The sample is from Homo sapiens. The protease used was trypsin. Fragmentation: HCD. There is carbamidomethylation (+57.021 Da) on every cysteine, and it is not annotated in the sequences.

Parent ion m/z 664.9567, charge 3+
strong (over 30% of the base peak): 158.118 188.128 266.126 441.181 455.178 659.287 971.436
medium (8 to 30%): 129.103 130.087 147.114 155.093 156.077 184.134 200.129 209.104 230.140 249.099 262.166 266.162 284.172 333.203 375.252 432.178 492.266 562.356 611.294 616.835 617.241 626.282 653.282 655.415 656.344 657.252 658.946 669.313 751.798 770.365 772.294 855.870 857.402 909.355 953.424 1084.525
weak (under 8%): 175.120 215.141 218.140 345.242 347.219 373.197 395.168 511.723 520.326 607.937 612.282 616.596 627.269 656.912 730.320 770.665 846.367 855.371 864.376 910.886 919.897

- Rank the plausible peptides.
  1) HQEFDN[Deamidated]HINSYDHAHK 0.99

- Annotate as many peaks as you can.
  y1-H2O = 129.103, y1-NH3 = 130.087, y1 = 147.114, internal HA = 209.104, b2-NH3 = 249.099, b2 = 266.126, y2-H2O = 266.162, y2 = 284.172, b3 = 395.168, b7 2+ = 455.178, y4 = 492.266, b8 2+ = 511.723, y10 2+ = 611.294, prec-H2O 3+ = 658.946, prec-NH3 3+ = 659.287, y6 = 770.365, b6 = 772.294, y14-H2O 2+ = 855.371, y14-NH3 2+ = 855.870, y7 = 857.402, y14 2+ = 864.376, b7 = 909.355, y15-NH3 2+ = 919.897, y8-H2O = 953.424, y8 = 971.436, y9 = 1084.525

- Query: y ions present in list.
  y1, y2, y4, y6, y7, y8, y9, y10 and y14.